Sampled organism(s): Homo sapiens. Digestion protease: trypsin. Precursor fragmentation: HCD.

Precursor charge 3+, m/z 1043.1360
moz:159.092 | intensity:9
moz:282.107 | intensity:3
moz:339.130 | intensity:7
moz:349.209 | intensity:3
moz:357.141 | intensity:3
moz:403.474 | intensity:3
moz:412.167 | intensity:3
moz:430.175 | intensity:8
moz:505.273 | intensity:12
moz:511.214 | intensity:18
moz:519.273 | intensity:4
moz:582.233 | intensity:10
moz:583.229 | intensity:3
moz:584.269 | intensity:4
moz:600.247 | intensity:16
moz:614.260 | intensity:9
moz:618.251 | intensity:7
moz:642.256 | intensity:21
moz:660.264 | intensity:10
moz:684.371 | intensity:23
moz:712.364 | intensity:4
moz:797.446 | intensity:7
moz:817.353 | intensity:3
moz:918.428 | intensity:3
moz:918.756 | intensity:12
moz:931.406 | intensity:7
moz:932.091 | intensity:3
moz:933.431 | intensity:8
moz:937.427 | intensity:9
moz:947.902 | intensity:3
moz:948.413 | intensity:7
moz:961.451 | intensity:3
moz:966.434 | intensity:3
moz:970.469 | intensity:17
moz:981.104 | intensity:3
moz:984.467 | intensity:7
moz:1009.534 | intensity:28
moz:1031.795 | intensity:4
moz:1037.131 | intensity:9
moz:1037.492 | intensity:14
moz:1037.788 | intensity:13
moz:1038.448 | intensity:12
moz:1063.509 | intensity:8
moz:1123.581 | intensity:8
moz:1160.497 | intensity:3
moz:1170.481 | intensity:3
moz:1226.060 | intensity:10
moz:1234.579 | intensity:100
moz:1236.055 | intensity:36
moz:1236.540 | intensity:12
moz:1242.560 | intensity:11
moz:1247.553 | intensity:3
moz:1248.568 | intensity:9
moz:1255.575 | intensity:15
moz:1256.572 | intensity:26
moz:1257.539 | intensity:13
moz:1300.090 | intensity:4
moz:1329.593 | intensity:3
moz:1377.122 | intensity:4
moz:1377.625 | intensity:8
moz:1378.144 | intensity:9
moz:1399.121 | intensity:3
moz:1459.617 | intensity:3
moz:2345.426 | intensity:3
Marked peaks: immonium W (159.092), y3 (349.209), b4-H2O (357.141), internal EWN (430.175), y9^2+ (505.273), b6-H2O (511.214), b7-H2O (642.256), b7 (660.264), y6 (684.371), y7 (797.446), internal PQFEEW (817.353), y24^3+ (937.427), y16-H2O^2+ (961.451), y16^2+ (970.469), y9 (1009.534), prec-H2O^3+ (1037.131), y17^2+ (1063.509), y10 (1123.581), b11-H2O (1170.481), y20-NH3^2+ (1226.060), y20^2+ (1234.579), y21^2+ (1300.090), y23^2+ (1377.122), y23^2+ 13C (1377.625)
Peptide call: [+42.0106]-STSGPGMPMNWPQFEEWNPDLPHTTTK
Estimated confidence: 90%
Other candidates: none close
Mods: acetylation on the N-terminus; Formula: C139H199N35O44S2; Calculated monoisotopic mass: 3126.3852 Da; Species: Homo sapiens; Order taken from the database: S1-S3, P5-G6, P8-N10, P12-W17, P19-D20, P22-T24, T25-K27